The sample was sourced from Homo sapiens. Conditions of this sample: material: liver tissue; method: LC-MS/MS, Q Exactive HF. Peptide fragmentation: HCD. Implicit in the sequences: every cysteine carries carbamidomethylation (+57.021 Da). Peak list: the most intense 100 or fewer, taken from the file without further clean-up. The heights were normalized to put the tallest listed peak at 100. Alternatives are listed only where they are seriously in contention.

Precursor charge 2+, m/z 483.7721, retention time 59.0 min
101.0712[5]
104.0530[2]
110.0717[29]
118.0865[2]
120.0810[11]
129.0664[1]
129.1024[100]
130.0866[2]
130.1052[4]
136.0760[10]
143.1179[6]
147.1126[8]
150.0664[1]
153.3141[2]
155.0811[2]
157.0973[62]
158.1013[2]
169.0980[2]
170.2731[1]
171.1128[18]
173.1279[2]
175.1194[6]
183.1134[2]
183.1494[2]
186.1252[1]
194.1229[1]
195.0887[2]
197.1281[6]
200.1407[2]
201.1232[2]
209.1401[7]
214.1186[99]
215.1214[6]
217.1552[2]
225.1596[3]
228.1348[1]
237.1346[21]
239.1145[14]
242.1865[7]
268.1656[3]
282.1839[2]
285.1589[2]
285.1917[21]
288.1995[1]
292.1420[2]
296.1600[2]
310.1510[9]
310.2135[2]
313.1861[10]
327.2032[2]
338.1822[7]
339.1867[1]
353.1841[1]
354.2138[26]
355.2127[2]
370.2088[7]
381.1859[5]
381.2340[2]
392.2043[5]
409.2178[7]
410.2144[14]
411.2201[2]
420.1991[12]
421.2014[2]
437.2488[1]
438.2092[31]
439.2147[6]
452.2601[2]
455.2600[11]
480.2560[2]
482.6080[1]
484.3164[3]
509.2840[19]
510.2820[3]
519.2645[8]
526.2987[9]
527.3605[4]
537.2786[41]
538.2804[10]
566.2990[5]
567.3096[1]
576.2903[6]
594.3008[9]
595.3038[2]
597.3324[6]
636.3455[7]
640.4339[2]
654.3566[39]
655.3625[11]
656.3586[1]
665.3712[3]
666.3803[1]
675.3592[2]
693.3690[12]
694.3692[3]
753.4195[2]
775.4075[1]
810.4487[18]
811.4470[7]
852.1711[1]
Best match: (carb)-LGVGAATHVV (prob. 99%)
Chemical formula: C42H71N13O13
Calculated monoisotopic mass: 965.5294 Da
Error: +0.2 ppm
Matched intensity: 63%
Bonds covered: 9 of 9
Organism: Homo sapiens
Ion assignments: y1 at 118.0865 | y2 at 217.1552 | y3 at 354.2138 | y4 at 455.2600 | y5 at 526.2987 | y6 at 597.3324 | y7 at 654.3566 | y8 at 753.4195 | y9 at 810.4487 | b1 at 157.0973 | b2 at 214.1186 | b3 at 313.1861 | b4 at 370.2088 | y4-H2O at 437.2488 | y7-H2O at 636.3455 | a1 at 129.1024 | a2 at 186.1252 | a3 at 285.1917 | GA-CO internal at 101.0712 | GA internal at 129.0664 | HV-CO internal at 209.1401 | VGA internal at 228.1348 | HV internal at 237.1346 | TH internal at 239.1145 | ATH-H2O internal at 292.1420 | ATH internal at 310.1510 | THV internal at 338.1822 | AATH internal at 381.1859 | ATHV internal at 409.2178 | H immonium at 110.0717 | a1 iso1 at 130.1052 | b1 iso1 at 158.1013 | b2 iso1 at 215.1214 | THV internal iso1 at 339.1867 | y7 iso1 at 655.3625 | y9 iso1 at 811.4470